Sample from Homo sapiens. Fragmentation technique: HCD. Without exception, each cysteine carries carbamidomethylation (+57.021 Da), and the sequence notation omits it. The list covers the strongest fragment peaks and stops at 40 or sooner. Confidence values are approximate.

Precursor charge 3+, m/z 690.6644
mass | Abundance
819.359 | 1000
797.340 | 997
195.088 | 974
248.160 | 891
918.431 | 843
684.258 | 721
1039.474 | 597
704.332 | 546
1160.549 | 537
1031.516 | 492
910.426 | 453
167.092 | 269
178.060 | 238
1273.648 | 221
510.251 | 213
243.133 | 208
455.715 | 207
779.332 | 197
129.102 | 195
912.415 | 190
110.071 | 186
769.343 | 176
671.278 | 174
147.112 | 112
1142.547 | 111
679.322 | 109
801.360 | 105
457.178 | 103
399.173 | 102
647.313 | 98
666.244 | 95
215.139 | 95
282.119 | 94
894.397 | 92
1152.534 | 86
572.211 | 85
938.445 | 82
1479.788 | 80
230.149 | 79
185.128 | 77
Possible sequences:
* GHSTEGDILELVDGHFDTK (99%)
Mods: none
Matched intensity: 91%
Protein match: Enolase-phosphatase E1 (ENOPH1, Q9UHY7)
Position in protein: 165-183
Precursor neutral mass: 2068.971 Da
Labelled peaks:
immonium H: 110.071
y(1)-H2O: 129.102
y(1): 147.112
a(2): 167.092
b(2): 195.088
LE-CO internal: 215.139
y(2)-H2O: 230.149
LE internal: 243.133
y(2): 248.160
b(3): 282.119
b(8)++: 399.173
b(9)++: 455.715
DGHF internal: 457.178
y(4): 510.251
y(5): 647.313
b(7)-H2O: 666.244
b(7): 684.258
y(6): 704.332
a(8): 769.343
b(8)-H2O: 779.332
b(8): 797.340
y(7)-H2O: 801.360
y(7): 819.359
b(9): 910.426
y(8): 918.431
y(17)++: 938.445
y(9): 1031.516
b(10): 1039.474
y(10)-H2O: 1142.547
b(11): 1152.534
y(10): 1160.549
y(11): 1273.648